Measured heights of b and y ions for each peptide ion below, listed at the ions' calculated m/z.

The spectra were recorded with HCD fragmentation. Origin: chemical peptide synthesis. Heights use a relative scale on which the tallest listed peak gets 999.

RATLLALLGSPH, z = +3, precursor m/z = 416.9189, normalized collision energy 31
156.077	340	y1
253.130	789	y2
255.637	50	y5²⁺
278.184	30	b5²⁺
312.179	10	y6²⁺
313.703	30	b6²⁺
329.193	30	b3
340.162	70	y3
397.183	559	y4
442.277	410	b4
510.267	400	y5
555.361	450	b5
623.351	90	y6
626.398	999	b6
694.388	50	y7
739.482	460	b7

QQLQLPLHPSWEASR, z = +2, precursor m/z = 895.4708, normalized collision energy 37
175.119	100	y1
257.124	180	b2
262.151	20	y2
333.188	70	y3
370.208	240	b3
462.231	20	y4
485.230	20	y8²⁺
498.267	40	b4
590.299	70	y10²⁺
648.310	40	y5
735.342	60	y6
832.395	649	y7
969.454	170	y8
1082.538	60	y9
1179.591	999	y10
1292.675	150	y11
1420.733	90	y12
1533.817	70	y13

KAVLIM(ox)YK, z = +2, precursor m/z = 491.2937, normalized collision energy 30
147.113	237	y1
200.139	186	b2
299.208	119	b3
310.176	186	y2
391.728	34	y6²⁺
412.292	136	b4
457.212	322	y3
525.376	102	b5
570.296	390	y4
672.411	51	b6
683.380	559	y5
782.448	999	y6
835.475	68	b7
853.485	949	y7

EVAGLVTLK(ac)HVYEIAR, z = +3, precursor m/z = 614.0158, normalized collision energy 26
175.119	20	y1
229.118	170	b2
246.156	20	y2
357.177	10	b4
359.240	30	y3
444.240	40	y7²⁺
470.261	30	b5
488.283	50	y4
529.293	140	y8²⁺
585.835	150	y9²⁺
636.359	809	y10²⁺
651.346	110	y5
676.882	50	b12²⁺
685.893	999	y11²⁺
742.435	160	y12²⁺
750.414	70	y6
770.946	430	y13²⁺
806.464	829	y14²⁺
855.999	10	y15²⁺
887.473	190	y7
1057.579	80	y8
1170.663	30	y9
1271.711	40	y10

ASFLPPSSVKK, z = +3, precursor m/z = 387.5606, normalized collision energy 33
147.113	220	y1
159.076	190	b2
275.208	170	y2
306.145	70	b3
323.200	240	y6²⁺
371.727	839	y7²⁺
374.276	40	y3
419.229	30	b4
461.308	110	y4
548.340	230	y5
645.393	999	y6
742.446	829	y7
855.530	40	y8

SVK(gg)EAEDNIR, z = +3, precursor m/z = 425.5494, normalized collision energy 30
175.119	330	y1
187.108	260	b2
288.203	210	y2
315.166	140	b5²⁺
402.246	529	y3
429.246	60	b3
517.273	999	y4
544.770	290	y8²⁺
558.288	50	b4
646.315	679	y5
717.353	649	y6
846.395	350	y7

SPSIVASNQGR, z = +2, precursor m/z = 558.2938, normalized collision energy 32
175.119	30	y1
185.092	250	b2
232.140	20	y2
272.124	210	b3
360.199	20	y3
366.193	20	y7²⁺
385.208	110	b4
474.242	50	y4
484.277	70	b5
514.778	70	y10²⁺
555.314	20	b6
561.274	300	y5
632.311	789	y6
731.379	999	y7
844.464	210	y8
931.496	360	y9

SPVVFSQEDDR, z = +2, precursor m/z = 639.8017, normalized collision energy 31
175.119	170	y1
185.092	370	b2
284.160	679	b3
290.146	400	y2
383.229	210	b4
405.173	80	y3
448.691	20	y7²⁺
530.297	40	b5
534.215	70	y4
596.286	50	y10²⁺
662.274	90	y5
749.306	460	y6
896.374	999	y7
995.443	599	y8
1094.511	220	y9

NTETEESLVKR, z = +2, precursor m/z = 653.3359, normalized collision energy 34
175.119	380	y1
216.098	589	b2
303.214	200	y2
345.140	100	b3
402.282	170	y3
446.188	40	b4
481.269	160	y8²⁺
515.366	110	y4
545.791	140	y9²⁺
596.314	220	y10²⁺
602.398	390	y5
731.441	509	y6
860.484	509	y7
961.531	999	y8
1090.574	609	y9
1191.622	30	y10

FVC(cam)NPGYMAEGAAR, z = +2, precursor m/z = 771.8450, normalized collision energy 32
175.119	30	y1
247.144	110	b2
374.215	110	y4
407.175	150	b3
503.257	30	y5
511.740	130	y10²⁺
521.218	20	b4
574.294	110	y6
705.335	220	y7
868.398	100	y8
925.420	160	y9
1022.472	999	y10
1136.515	210	y11
1296.546	180	y12
1297.534	60	b12